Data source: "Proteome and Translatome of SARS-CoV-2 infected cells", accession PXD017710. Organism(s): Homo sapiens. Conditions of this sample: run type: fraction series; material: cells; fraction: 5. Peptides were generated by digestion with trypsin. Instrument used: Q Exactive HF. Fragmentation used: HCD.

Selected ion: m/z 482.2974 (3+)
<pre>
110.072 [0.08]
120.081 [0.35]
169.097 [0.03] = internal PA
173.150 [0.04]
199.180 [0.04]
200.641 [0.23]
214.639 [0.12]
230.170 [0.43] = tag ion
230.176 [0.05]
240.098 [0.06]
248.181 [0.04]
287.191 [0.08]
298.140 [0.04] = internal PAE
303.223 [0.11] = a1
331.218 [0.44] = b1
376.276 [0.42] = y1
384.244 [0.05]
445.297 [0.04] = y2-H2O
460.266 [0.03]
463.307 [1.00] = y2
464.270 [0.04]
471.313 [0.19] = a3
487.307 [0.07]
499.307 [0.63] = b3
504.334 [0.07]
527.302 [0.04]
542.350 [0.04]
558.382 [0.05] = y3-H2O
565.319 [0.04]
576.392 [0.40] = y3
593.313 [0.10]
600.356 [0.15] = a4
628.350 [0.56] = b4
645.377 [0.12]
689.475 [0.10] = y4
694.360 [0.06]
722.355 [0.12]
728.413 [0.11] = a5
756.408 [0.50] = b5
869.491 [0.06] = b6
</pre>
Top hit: (+229.16)-TPAEQLLSK(+229.16)
Est. probability: 0.99
Theoretical neutral mass: 1443.8703 Da
Share of listed intensity explained: 74%
Species: Homo sapiens
Observed mass: 1443.870 Da
Order not shown by the fragments: P2-A3